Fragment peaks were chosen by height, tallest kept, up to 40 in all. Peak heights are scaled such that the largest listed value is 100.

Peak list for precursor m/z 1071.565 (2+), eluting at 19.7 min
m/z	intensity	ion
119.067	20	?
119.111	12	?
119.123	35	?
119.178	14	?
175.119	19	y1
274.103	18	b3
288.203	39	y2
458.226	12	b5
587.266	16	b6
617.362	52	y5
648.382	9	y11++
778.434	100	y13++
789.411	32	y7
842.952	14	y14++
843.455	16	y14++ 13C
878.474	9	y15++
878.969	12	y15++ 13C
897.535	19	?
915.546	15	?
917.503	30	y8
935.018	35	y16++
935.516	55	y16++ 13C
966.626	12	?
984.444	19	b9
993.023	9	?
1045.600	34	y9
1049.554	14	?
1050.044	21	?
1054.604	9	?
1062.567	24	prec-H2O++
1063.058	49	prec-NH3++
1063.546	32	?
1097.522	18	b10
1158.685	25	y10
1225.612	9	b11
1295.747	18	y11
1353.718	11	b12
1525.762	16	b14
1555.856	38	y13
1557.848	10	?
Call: TGDLAEPYHLKKGDTVEIR [99%]
Chemical formula: C94H152N26O31; Calculated monoisotopic mass: 2141.1117 Da; Intensity explained: 77%; Backbone bonds with an ion: 12 of 18; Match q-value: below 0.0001; Protein: Pyruvate kinase (Amuc_0431, B2UNF7); Position in protein: 80-98; Taxon: Akkermansia muciniphila; Precursor neutral mass: 2141.115 Da

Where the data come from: Sampled organism(s): Akkermansia muciniphila ATCC BAA-835. Sample conditions: strain: MucT (ATCC BAA-835); material: cells; medium: basal medium; treatment: vehicle control; time: 12 h. Proteolysis: trypsin. Instrument: Orbitrap Exploris 480, HCD.